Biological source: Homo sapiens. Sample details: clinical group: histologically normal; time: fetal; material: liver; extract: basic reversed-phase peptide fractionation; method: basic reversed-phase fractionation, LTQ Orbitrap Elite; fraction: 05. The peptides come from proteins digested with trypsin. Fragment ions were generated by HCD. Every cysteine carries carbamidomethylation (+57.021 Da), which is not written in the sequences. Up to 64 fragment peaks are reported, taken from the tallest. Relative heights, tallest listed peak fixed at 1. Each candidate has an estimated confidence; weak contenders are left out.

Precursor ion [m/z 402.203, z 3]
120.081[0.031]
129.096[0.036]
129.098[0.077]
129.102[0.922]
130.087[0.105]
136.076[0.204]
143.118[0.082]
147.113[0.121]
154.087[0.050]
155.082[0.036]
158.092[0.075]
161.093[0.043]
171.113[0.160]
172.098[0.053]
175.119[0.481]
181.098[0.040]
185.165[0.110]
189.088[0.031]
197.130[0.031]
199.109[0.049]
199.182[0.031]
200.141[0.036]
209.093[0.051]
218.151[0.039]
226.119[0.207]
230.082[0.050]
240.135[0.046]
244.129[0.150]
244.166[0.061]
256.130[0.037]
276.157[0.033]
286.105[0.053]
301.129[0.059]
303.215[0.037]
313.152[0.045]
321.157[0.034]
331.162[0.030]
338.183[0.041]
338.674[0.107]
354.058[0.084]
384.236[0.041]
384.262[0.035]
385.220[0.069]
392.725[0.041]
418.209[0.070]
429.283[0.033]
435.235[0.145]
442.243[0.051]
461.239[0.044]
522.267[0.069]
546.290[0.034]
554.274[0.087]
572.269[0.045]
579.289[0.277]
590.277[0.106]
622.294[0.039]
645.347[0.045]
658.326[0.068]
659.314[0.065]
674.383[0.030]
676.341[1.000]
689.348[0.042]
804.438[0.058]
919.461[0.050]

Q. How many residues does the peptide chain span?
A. A total of 11 residues.

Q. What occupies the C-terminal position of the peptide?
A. R (arginine).

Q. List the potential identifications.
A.
1. PTSDKPGSPYR: secure

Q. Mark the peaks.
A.
  136.076 immonium Y
  155.082 int. PG
  158.092 y1-NH3
  161.093 int. TS-CO
  171.113 a2
  175.119 y1
  181.098 b2-H2O
  189.088 int. TS
  199.109 b2
  244.129 int. DK
  256.130 b5-H2O++
  313.152 int. SDK-H2O
  321.157 y2-NH3
  331.162 int. SDK
  338.183 y2
  338.674 y6++
  418.209 y3-NH3
  435.235 y3
  522.267 y4
  554.274 y10++
  579.289 y5
  658.326 y6-H2O
  659.314 y6-NH3
  676.341 y6
  804.438 y7
  919.461 y8